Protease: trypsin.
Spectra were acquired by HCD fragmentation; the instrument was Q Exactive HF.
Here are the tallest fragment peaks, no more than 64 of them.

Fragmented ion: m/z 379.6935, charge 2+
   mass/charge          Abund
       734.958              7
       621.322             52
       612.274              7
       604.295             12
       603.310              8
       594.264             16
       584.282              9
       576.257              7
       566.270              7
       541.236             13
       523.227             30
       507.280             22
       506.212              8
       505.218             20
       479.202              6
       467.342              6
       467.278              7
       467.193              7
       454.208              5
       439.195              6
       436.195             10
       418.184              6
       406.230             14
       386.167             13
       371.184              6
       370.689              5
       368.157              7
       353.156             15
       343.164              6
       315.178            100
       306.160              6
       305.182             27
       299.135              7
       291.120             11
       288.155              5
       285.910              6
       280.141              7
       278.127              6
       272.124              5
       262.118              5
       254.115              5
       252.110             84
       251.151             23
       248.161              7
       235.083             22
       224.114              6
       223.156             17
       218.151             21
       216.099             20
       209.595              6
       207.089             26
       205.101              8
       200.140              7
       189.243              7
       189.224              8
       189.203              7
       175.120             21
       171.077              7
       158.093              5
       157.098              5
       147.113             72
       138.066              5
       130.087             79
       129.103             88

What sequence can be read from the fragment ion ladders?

Precursor at m/z 379.6935 and 2+, hence neutral mass 757.372 Da.

y ions: C-terminus first, starting mass water plus a proton (19.018):
y1 147.113: +128.095 = K
y2 218.151: +71.038 = A
y3 305.182: +87.031 = S
y4 406.230: +101.048 = T
y5 507.280: +101.050 = T
y6 621.322: +114.042 = N
Taking the last y ion from MH+ leaves 137.06 = H

Start at 1.007 (a proton) and follow the b series from the N-terminus:
b2 252.110: +251.103 = a gap (could be H + N, in either order)
b3 353.156: +101.046 = T
b4 454.208: +101.052 = T
b5 541.236: +87.028 = S
b6 612.274: +71.038 = A
Taking water and the last b ion from MH+ leaves 128.10 = K

Peptide: HNTTSAK | calculated mass: 757.372 Da.

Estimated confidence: near certain
Fragment ions:
y1-H2O+: 129.10
y1-NH3+: 130.09
y1+: 147.11
y2-H2O+: 200.14
internal NT: 216.10
y2+: 218.15
a2+: 224.11
b2-NH3+: 235.08
b2+: 252.11
b5-H2O++: 262.12
y3-NH3+: 288.16
y3+: 305.18
b3+: 353.16
parent-H2O++: 370.69
parent-NH3++: 371.18
y4+: 406.23
b4-H2O+: 436.20
b4+: 454.21
y5+: 507.28
b5-H2O+: 523.23
b5+: 541.24
a6+: 584.28
b6-H2O+: 594.26
y6-H2O+: 603.31
y6-NH3+: 604.30
b6+: 612.27
y6+: 621.32